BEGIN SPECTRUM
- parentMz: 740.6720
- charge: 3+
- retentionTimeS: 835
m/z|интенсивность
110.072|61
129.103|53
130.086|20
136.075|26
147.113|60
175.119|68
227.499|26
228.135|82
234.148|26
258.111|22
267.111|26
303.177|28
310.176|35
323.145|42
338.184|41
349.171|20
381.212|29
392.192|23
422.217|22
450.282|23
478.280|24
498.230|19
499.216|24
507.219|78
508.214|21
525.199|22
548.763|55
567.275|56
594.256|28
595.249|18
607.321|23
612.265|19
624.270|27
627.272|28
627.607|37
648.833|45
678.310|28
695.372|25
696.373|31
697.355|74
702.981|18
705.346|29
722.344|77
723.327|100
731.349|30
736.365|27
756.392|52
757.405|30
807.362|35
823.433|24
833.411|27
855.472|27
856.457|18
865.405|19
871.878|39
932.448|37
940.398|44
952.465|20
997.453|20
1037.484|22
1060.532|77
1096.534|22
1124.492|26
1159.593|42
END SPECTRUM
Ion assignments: 110.07 is imm H, 129.10 is y1-H2O, 130.09 is y1-NH3, 136.08 is imm Y, 147.11 is y1, 228.14 is b2, 258.11 is internal-GEA, 310.18 is y2, 381.21 is y3, 450.28 is a4, 478.28 is b4, 525.20 is internal-HEEE, 548.76 is y10^2, 567.28 is y5, 607.32 is b5, 627.27 is y17^3, 627.61 is y17^3 M+1, 678.31 is y13^2, 695.37 is y6, 702.98 is y19^3, 736.37 is b6, 807.36 is y15^2, 823.43 is y7, 865.41 is b7, 871.88 is y16^2, 940.40 is y17^2, 952.47 is y8, 1096.53 is y10, 1124.49 is b10
Peptide call: LNLHEEEGSN[Deamidated]GSEQKGEAYK [high, 98%]
Mods: deamidation on N10
Chemical formula: C92H142N26O38
Mass error: -1.6 ppm
Matched intensity: 43%
Bonds covered: 15 of 19
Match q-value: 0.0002
Protein match: Ankyrin 3 (ANK3, A0AAA9TB66)
Protein's organism: Bos taurus

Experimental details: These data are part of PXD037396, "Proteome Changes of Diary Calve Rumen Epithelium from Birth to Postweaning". The analysed material came from Bos taurus. Recorded for this sample: strain: Holstein; material: rumen epithelium. Peptides were produced with trypsin as the protease. Instrument: Q Exactive HF (fragmentation by HCD).